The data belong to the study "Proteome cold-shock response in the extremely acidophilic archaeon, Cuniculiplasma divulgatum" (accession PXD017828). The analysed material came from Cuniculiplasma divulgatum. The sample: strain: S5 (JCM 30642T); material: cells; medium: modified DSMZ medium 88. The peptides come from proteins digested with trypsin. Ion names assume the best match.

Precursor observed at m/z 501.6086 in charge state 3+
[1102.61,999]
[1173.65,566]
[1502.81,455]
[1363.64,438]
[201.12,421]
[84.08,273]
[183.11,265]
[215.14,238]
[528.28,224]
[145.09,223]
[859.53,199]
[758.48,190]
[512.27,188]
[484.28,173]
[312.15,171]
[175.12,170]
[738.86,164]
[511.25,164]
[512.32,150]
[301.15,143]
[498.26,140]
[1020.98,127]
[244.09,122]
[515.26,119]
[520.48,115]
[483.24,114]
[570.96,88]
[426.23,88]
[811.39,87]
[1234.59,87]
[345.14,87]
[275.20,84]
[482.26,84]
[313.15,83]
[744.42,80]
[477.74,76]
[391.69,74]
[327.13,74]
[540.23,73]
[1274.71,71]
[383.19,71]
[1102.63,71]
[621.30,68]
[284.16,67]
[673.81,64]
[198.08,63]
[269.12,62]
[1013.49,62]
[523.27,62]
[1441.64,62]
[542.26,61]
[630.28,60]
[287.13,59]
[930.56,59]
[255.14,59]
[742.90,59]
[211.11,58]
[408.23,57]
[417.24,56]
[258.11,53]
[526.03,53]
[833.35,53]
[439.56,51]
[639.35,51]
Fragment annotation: {"1102.61": "y10", "1173.65": "y11", "1502.81": "precursor", "859.53": "y7", "758.48": "y6", "484.28": "LEQI internal", "312.15": "b3-H2O", "345.14": "TAGD internal", "1274.71": "y12", "383.19": "b4-H2O", "930.56": "y8", "211.11": "b2-H2O"}
Best match: EVTAGDATLEQIKK (confidence 99%)
Formula: C64H111N17O24
Theoretical neutral mass: 1501.7988 Da
Intensity explained: 34%
Bond coverage: 6 of 13
Protein match: Large ribosomal subunit protein uL11 (rpl11, A0A1N5SI78)